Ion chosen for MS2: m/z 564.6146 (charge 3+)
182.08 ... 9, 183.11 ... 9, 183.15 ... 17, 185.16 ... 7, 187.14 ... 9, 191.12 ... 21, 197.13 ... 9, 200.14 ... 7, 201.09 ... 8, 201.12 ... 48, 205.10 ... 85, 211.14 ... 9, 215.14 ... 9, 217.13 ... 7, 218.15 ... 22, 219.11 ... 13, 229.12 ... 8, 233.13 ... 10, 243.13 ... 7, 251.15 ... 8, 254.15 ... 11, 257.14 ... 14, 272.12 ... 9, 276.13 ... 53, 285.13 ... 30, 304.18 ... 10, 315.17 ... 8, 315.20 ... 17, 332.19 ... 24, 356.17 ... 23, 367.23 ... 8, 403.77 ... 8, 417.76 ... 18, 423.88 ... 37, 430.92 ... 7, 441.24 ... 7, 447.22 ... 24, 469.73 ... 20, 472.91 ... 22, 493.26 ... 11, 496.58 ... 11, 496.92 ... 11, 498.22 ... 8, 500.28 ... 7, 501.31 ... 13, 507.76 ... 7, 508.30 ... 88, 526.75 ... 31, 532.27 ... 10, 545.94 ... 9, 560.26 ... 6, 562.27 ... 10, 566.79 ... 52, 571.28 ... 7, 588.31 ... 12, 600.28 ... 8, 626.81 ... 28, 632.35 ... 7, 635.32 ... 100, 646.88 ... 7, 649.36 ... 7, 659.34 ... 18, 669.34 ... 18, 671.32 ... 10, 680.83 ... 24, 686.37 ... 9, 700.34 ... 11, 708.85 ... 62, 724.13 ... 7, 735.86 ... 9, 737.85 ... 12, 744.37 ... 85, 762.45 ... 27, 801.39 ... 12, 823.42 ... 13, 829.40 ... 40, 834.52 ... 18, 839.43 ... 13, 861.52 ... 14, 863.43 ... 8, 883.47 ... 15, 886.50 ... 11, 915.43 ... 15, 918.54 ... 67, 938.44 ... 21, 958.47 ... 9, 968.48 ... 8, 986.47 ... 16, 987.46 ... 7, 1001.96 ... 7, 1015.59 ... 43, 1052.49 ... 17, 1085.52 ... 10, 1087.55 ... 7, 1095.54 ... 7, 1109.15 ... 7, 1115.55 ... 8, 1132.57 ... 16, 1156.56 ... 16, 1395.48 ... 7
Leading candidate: GFAFHFRPGLDDNAK [99%]
Modifications: none; Formula: C78H110N22O21; Precursor error: +0.2 ppm; Intensity explained: 51%; Cleavages seen: 9 of 14; Taxon: Chlorobaculum tepidum; Observed mass: 1690.822 Da
Fragment annotation:
- y11(2+), 635.32
- y13(2+), 744.37
- b2, 205.10
- y12(2+), 708.85
- b3, 276.13
- y10(2+), 566.79
- y2-17, 201.12
- y8, 829.40
- FH internal, 285.13
- y11-17(2+), 626.81
- b12(2+), 680.83
- y4, 447.22
- y3, 332.19
- AFH internal, 356.17
- y2, 218.15
- y12(3+), 472.91
- FA-28 internal, 191.12
- y10, 1132.57
- FH-28 internal, 257.14
- FA internal, 219.11
- b13(2+), 737.85
- FHFR internal, 588.31
- y12-17(2+), 700.34
- y13(3+) iso1, 496.92
- y9(2+), 493.26
- y13(3+), 496.58
- FR internal, 304.18
- a5, 532.27
- y13-17(2+), 735.86
- y3-17, 315.17
- PGLDD internal, 498.22
- LD internal, 229.12
- y10-17, 1115.55
- b7, 863.43
- y9-17, 968.48
- HFR internal, 441.24
- y2-18, 200.14
- b5, 560.26

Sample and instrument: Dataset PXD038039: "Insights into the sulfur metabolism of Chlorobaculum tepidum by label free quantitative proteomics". The specimen is from Chlorobaculum tepidum TLS. Experimental condition: material: whole cell lysate; time: 20 hours post incubation. Protein digestion was performed with trypsin. Note that fragmentation was by HCD.